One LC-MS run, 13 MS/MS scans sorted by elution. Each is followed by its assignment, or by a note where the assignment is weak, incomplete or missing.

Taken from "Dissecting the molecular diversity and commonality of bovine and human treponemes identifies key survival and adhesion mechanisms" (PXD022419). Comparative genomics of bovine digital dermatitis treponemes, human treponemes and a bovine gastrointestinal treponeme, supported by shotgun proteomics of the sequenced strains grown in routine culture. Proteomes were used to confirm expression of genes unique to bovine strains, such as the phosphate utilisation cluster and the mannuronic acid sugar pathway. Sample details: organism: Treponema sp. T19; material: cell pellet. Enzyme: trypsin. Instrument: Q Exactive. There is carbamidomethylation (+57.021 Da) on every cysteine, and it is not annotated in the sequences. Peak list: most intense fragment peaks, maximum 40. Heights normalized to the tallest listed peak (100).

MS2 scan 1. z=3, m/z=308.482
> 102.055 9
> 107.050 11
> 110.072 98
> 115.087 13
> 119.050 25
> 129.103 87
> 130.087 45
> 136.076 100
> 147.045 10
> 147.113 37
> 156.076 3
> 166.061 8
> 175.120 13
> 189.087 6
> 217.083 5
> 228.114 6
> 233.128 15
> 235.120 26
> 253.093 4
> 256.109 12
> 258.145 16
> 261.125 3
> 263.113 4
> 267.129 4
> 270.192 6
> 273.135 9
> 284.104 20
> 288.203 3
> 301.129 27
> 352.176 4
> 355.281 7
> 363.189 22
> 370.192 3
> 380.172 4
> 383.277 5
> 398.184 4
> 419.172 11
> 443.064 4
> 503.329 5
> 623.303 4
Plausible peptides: {"YHPYSEK": "55%"}
Peak labels: 102.055 -> imm(E) | 110.072 -> imm(H) | 129.103 -> y1-H2O | 130.087 -> y1-NH3 | 136.076 -> imm(Y) | 147.113 -> y1 | 189.087 -> internal SE-CO | 217.083 -> internal SE | 233.128 -> internal PY-CO | 235.120 -> internal HP | 258.145 -> y2-H2O | 261.125 -> internal PY | 273.135 -> a2 | 301.129 -> b2 | 363.189 -> y3 | 370.192 -> a3 | 380.172 -> b3-H2O | 398.184 -> b3 | 623.303 -> y5

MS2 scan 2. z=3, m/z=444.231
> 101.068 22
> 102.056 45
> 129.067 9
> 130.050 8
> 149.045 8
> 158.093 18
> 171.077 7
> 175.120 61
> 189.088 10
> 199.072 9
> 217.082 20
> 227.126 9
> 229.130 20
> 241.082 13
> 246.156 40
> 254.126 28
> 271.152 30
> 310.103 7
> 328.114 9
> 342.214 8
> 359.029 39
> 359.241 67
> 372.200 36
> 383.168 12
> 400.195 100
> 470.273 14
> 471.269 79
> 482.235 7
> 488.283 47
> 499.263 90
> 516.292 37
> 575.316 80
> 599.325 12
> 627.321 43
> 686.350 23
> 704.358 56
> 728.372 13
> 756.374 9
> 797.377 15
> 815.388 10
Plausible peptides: {"KGWDQIEDLAR": "60%", "KGWDQIDELAR": "10%"}
Peak labels (first sequence): 102.056 -> imm(E) | 158.093 -> y1-NH3 | 175.120 -> y1 | 229.130 -> y2-NH3 | 246.156 -> y2 | 342.214 -> y3-NH3 | 359.241 -> y3 | 372.200 -> b3 | 728.372 -> b6

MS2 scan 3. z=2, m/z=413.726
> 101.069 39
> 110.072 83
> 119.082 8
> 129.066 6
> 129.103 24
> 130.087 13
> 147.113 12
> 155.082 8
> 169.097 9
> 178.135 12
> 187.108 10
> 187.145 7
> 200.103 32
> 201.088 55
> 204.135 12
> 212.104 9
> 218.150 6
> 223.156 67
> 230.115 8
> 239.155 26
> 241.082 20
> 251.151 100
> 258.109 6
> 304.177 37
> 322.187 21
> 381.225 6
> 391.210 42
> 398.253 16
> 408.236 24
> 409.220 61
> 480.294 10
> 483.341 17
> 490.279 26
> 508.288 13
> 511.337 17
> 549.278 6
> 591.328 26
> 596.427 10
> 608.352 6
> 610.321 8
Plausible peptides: {"HLASVTQA": "65%"}
Peak labels: 110.072 -> imm(H) | 169.097 -> internal SV-H2O | 187.108 -> internal SV | 200.103 -> y2-H2O | 201.088 -> y2-NH3 | 212.104 -> internal TQ-H2O | 223.156 -> a2 | 230.115 -> internal TQ | 251.151 -> b2 | 304.177 -> b3-H2O | 322.187 -> b3 | 381.225 -> a4 | 391.210 -> b4-H2O | 409.220 -> b4 | 480.294 -> a5 | 490.279 -> b5-H2O | 508.288 -> b5 | 591.328 -> b6-H2O

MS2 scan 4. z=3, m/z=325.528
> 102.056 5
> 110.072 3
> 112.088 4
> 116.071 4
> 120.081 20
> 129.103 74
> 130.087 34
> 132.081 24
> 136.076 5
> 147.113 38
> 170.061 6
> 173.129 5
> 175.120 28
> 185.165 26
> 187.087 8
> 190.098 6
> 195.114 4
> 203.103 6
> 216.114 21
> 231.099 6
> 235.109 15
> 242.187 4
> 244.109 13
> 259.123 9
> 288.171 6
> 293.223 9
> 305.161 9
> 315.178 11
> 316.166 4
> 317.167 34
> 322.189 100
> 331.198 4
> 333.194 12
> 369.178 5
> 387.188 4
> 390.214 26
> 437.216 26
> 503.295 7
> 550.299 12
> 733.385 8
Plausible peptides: {"LKTELGWK": "90%"}
Formula: C46H75N11O12
Intensity explained: 33%
Peak labels: 102.056 -> imm(E) | 129.103 -> y1-H2O | 130.087 -> y1-NH3 | 147.113 -> y1 | 242.187 -> b2 | 316.166 -> y2-NH3 | 333.194 -> y2 | 390.214 -> y3 | 503.295 -> y4 | 733.385 -> y6

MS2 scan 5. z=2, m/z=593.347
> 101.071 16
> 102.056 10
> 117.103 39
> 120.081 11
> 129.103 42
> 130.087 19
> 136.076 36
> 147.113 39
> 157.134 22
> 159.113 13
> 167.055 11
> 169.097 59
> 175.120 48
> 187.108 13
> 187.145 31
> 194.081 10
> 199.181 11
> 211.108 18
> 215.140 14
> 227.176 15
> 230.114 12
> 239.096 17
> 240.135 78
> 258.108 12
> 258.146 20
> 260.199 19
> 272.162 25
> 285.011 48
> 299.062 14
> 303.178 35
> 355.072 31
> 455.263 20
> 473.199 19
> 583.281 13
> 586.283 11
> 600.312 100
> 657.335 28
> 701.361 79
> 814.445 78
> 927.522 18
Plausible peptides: {"DIPM(+15.99)VQLLIK": "25%", "VQNTQELIIK": "20%", "EAQKEAAVVIK": "10%"}
Peak labels (first sequence): 101.071 -> imm(Q) | 129.103 -> y1-H2O | 130.087 -> y1-NH3 | 147.113 -> y1 | 211.108 -> b2-H2O | 260.199 -> y2 | 473.199 -> b4

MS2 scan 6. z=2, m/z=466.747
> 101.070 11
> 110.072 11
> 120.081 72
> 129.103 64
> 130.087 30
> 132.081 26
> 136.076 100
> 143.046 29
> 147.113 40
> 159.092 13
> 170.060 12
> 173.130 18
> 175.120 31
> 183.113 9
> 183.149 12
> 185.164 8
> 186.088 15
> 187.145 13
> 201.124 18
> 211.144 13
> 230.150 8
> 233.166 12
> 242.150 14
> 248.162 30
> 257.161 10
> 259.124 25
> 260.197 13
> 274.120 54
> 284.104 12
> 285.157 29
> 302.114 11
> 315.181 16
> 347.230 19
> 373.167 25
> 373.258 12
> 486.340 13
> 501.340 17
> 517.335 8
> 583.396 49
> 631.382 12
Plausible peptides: {"DWNAVVTK": "90%"}
Formula: C42H65N11O13
Intensity explained: 35%
Peak labels: 129.103 -> y1-H2O | 130.087 -> y1-NH3 | 147.113 -> y1 | 159.092 -> imm(W) | 230.150 -> y2-H2O | 248.162 -> y2 | 274.120 -> a2 | 284.104 -> b2-H2O | 285.157 -> internal NAV | 302.114 -> b2 | 347.230 -> y3 | 517.335 -> y5 | 631.382 -> y6

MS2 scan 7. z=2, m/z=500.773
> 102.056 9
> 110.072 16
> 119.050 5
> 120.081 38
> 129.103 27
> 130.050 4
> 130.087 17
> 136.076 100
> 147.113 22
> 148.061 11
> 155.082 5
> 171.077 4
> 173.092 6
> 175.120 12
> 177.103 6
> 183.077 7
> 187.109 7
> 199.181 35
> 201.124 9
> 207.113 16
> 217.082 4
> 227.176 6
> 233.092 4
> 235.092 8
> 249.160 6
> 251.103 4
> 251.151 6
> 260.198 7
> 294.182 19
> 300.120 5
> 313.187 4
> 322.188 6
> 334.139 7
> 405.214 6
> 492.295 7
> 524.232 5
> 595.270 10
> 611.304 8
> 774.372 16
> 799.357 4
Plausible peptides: {"LLYSTEFK": "65%"}
Peak labels: 102.056 -> imm(E) | 120.081 -> imm(F) | 129.103 -> y1-H2O | 130.087 -> y1-NH3 | 136.076 -> imm(Y) | 147.113 -> y1 | 199.181 -> a2 | 227.176 -> b2 | 233.092 -> internal YS-H2O | 251.103 -> internal YS | 294.182 -> y2 | 405.214 -> y3-H2O | 611.304 -> y5 | 774.372 -> y6

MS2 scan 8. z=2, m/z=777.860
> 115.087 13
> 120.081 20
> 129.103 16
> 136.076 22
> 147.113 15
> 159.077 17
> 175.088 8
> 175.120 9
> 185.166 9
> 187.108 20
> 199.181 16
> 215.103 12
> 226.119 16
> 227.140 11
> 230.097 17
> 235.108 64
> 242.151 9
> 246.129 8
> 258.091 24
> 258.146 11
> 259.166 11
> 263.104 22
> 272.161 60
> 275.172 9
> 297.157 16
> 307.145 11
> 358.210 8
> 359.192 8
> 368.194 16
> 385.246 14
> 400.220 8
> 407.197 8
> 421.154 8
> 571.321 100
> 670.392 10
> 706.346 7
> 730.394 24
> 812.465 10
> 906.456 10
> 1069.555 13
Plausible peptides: unknown
Some peaks fit a peptide that may have been co-isolated: SALLVSGIAAVPGAAAGK (2+), giving 147.113 -> y1 | 159.077 -> b2 | 272.161 -> b3 | 275.172 -> y3 | 385.246 -> b4 | 571.321 -> y7 | 670.392 -> y8 | 812.465 -> y10

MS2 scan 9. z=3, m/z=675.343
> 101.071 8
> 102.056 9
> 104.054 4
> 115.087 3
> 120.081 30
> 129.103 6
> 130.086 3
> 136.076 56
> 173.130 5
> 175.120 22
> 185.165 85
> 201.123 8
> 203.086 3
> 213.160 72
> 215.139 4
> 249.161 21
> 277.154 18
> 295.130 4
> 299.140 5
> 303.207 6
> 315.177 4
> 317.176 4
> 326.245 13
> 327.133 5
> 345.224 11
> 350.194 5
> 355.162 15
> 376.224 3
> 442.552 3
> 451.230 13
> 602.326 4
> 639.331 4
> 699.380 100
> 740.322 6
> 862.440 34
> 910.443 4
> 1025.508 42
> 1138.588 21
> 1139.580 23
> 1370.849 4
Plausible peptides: none found
Some peaks fit a peptide that may have been co-isolated: LVLYYPQEIGR (2+), giving 175.120 -> y1 | 213.160 -> b2 | 326.245 -> b3 | 345.224 -> y3 | 602.326 -> y5 | 699.380 -> y6 | 862.440 -> y7 | 1025.508 -> y8 | 1138.588 -> y9

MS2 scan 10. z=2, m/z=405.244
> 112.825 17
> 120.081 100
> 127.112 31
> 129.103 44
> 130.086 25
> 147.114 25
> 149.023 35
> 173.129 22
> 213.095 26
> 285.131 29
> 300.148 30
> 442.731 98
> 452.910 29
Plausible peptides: unassigned

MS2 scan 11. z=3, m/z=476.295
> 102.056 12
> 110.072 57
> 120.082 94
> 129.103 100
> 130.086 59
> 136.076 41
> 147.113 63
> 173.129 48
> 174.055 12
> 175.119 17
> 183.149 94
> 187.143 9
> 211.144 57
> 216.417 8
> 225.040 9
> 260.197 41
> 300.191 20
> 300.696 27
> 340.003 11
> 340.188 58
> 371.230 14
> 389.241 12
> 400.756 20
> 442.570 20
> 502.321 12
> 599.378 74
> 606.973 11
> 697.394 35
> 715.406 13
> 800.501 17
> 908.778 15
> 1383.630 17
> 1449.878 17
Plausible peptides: {"KRETISIPLELK": "99%"}
Formula: C64H115N17O19
Intensity explained: 46%
Peak labels: 102.056 -> imm(E) | 129.103 -> y1-H2O | 130.086 -> y1-NH3 | 147.113 -> y1 | 260.197 -> y2 | 300.191 -> y5++ | 340.188 -> internal PLE | 371.230 -> y3-H2O | 389.241 -> y3 | 502.321 -> y4 | 599.378 -> y5 | 697.394 -> b6-H2O | 715.406 -> b6

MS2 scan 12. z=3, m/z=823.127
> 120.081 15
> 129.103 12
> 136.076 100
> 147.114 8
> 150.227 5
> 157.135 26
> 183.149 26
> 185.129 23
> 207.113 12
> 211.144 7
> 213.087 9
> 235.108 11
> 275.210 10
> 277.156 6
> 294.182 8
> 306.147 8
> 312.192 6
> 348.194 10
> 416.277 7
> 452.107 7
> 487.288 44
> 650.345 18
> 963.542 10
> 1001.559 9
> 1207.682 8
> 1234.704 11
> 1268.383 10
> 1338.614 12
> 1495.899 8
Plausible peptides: {"ALYAADPITGFITAVTLVYPDKK": "90%"}
Formula: C117H183N25O33
Intensity explained: 85%
Peak labels: 120.081 -> imm(F) | 129.103 -> y1-H2O | 136.076 -> imm(Y) | 147.114 -> y1 | 157.135 -> a2 | 183.149 -> internal PI-CO | 185.129 -> b2 | 207.113 -> internal YA-CO | 211.144 -> internal PI | 213.087 -> internal DP | 235.108 -> internal YA | 275.210 -> y2 | 277.156 -> internal LY | 294.182 -> internal PIT-H2O | 306.147 -> internal YAA | 312.192 -> internal PIT | 348.194 -> b3 | 487.288 -> y4 | 650.345 -> y5 | 963.542 -> y8 | 1234.704 -> y11

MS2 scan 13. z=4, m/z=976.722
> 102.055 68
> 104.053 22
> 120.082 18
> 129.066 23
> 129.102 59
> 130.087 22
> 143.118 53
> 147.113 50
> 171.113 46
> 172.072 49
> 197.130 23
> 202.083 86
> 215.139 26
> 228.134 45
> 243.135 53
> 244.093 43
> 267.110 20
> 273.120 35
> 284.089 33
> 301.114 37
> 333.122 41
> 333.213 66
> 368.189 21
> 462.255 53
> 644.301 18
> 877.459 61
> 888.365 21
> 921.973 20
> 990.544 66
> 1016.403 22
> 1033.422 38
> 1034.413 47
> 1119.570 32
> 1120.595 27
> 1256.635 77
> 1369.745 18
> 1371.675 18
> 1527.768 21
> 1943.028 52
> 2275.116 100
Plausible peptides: unknown